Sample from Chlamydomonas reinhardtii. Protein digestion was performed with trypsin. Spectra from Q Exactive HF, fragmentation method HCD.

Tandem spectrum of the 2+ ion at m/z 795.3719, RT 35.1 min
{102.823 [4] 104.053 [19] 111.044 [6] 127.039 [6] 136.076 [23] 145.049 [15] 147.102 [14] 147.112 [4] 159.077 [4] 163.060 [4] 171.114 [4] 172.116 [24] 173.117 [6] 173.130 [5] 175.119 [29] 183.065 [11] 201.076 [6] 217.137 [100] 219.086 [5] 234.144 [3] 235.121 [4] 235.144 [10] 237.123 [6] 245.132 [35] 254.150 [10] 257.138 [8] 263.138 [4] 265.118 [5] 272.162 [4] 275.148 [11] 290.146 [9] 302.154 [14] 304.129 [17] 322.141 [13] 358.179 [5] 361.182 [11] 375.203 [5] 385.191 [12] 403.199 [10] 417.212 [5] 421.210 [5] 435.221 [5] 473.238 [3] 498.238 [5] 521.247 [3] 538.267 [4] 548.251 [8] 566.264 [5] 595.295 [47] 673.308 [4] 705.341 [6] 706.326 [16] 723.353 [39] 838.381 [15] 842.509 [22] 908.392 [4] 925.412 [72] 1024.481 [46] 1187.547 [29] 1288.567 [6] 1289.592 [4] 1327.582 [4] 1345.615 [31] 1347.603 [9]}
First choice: MLGTYVSDQPHADR (0.99)
Theoretical neutral mass: 1588.7304 Da; Mass error: -0.7 ppm; Matched intensity: 78%; Backbone bonds with an ion: 12 of 13; Source protein: Uncharacterized protein (CHLRE_02g144450v5, A8J0T8); Residues: 136-149; Precursor neutral mass: 1588.729 Da; Order taken from the database: M1-L2
Assigned peaks:
- 104.05: M immonium
- 136.08: Y immonium
- 159.08: internal-GT
- 171.11: internal-LG
- 175.12: y1
- 217.14: a2
- 235.12: internal-PH
- 235.14: internal-YV-28
- 237.12: internal-TY-28
- 245.13: b2
- 254.15: internal-LGT-18
- 263.14: internal-YV
- 265.12: internal-TY
- 272.16: internal-LGT
- 290.15: y2
- 302.15: b3
- 304.13: internal-GTY-18
- 322.14: internal-GTY
- 361.18: y3
- 375.20: a4
- 385.19: b4-18
- 403.20: b4
- 421.21: internal-GTYV
- 435.22: internal-LGTY
- 498.24: y4
- 538.27: a5
- 548.25: b5-18
- 566.26: b5
- 595.30: y5
- 673.31: y12^2
- 705.34: y6-18
- 706.33: y6-17
- 723.35: y6
- 838.38: y7
- 908.39: y8-17
- 925.41: y8
- 1024.48: y9
- 1187.55: y10
- 1345.62: y12